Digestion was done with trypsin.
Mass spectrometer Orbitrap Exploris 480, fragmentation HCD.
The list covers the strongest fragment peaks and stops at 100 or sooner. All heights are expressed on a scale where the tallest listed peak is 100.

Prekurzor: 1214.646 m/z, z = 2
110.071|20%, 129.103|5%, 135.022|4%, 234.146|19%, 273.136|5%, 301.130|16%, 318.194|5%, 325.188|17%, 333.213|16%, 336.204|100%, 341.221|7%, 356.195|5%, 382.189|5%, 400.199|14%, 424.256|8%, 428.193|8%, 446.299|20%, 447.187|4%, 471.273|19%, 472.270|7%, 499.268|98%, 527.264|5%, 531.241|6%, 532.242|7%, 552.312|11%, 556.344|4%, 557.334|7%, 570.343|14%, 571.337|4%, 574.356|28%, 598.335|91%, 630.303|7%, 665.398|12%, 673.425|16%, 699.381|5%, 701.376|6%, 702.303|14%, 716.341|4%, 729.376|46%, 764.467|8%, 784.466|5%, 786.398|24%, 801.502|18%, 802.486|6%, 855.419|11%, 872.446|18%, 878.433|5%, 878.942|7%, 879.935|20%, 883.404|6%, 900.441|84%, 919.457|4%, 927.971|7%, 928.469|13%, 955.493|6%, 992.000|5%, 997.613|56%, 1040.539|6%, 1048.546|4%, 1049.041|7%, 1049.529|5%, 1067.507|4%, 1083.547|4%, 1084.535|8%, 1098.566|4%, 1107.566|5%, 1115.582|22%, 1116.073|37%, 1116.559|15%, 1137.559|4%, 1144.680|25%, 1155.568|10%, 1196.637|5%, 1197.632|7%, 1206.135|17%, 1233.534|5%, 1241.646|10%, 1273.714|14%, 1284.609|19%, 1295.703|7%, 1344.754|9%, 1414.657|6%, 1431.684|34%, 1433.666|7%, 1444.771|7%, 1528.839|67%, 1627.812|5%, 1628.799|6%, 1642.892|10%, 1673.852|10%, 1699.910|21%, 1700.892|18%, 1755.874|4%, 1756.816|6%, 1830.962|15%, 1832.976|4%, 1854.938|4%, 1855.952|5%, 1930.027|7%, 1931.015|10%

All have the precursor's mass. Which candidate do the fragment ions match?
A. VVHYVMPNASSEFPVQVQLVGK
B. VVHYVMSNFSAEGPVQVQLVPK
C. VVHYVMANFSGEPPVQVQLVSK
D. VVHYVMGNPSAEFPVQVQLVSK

D
Ion types: b and y; matched: 8 for A, 8 for B, 23 for C and 33 for D.

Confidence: secure, 99%
Fragment matches: 110.071 imm H, 129.103 y1-H2O, 234.146 y2, 273.136 internal-HY-CO, 301.130 internal-HY, 318.194 b3-H2O, 325.188 internal-PVQ, 333.213 y3, 336.204 b3, 341.221 internal-VQL, 356.195 internal-QVQ, 400.199 internal-VHY, 424.256 internal-PVQV, 446.299 y4, 471.273 a4, 499.268 b4, 531.241 internal-HYVM, 532.242 internal-PSAEF, 552.312 internal-PVQVQ, 556.344 y5-H2O, 557.334 y5-NH3, 570.343 a5, 574.356 y5, 598.335 b5, 665.398 internal-PVQVQL, 673.425 y6, 716.341 b13²⁺, 729.376 b6, 784.466 y7-NH3, 786.398 b7, 872.446 a8, 878.433 b16²⁺, 878.942 b16²⁺ 13C, 883.404 b8-NH3, 900.441 b8, 919.457 b17-NH3²⁺, 927.971 b17²⁺, 928.469 b17²⁺ 13C, 992.000 b18²⁺, 997.613 y9, 1048.546 b19²⁺, 1049.041 b19²⁺ 13C, 1067.507 b10-NH3, 1084.535 b10, 1115.582 y20²⁺, 1137.559 b11-H2O, 1144.680 y10, 1155.568 b11, 1206.135 precursor-NH3²⁺, 1273.714 y11, 1284.609 b12, 1344.754 y12, 1414.657 b13-NH3, 1431.684 b13, 1528.839 y14, 1627.812 b15, 1642.892 y15, 1699.910 y16, 1755.874 b16, 1830.962 y17, 1854.938 b17, 1855.952 b17 13C, 1930.027 y18, 1931.015 y18 13C